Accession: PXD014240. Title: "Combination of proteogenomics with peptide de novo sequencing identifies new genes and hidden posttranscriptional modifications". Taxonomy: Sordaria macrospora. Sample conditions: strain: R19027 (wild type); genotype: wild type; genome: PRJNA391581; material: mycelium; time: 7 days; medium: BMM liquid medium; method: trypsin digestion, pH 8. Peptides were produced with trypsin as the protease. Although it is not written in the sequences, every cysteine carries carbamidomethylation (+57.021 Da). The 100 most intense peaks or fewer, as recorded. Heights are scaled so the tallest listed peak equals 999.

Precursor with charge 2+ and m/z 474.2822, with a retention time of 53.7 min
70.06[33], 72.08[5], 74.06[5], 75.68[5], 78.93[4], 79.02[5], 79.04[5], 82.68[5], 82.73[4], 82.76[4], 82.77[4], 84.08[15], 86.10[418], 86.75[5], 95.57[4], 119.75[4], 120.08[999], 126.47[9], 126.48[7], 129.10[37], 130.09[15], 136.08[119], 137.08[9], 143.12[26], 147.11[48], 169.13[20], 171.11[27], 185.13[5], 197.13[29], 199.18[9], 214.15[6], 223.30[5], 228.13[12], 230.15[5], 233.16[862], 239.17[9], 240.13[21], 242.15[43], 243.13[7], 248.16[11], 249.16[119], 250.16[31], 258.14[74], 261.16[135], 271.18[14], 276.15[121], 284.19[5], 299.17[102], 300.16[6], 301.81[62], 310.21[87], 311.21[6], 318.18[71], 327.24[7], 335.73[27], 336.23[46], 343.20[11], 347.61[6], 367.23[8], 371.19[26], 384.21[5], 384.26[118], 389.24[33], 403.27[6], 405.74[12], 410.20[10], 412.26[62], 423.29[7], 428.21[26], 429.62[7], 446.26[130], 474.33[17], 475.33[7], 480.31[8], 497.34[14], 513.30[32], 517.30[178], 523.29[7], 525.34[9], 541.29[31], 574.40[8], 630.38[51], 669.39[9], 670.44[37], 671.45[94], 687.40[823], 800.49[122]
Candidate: FLGLAGIEK, probability 99%
Formula: C45H74N10O12
Theoretical neutral mass: 946.5488 Da
Mass error: +1.1 ppm
Protein match: Dihydroxyacetone kinase (SMACR_02626, A0A8S9A4M4)
Specificity: one end was not made by the enzyme
Explained peaks: 84.08 Imm-K-NH3 | 86.10 Imm-L/I | 120.08 Imm-F | 129.10 y1-H2O | 130.09 y1-NH3 | 143.12 internal LG-CO | 147.11 y1 | 171.11 internal LG | 185.13 internal LA | 233.16 a2 | 242.15 internal GLA | 243.13 internal IE | 258.14 y2-H2O | 261.16 b2 | 276.15 y2 | 299.17 internal GLAG | 300.16 internal GIE | 318.18 b3 | 371.19 internal AGIE | 389.24 y3 | 446.26 y4 | 517.30 y5 | 630.38 y6 | 669.39 y7-H2O | 687.40 y7 | 800.49 y8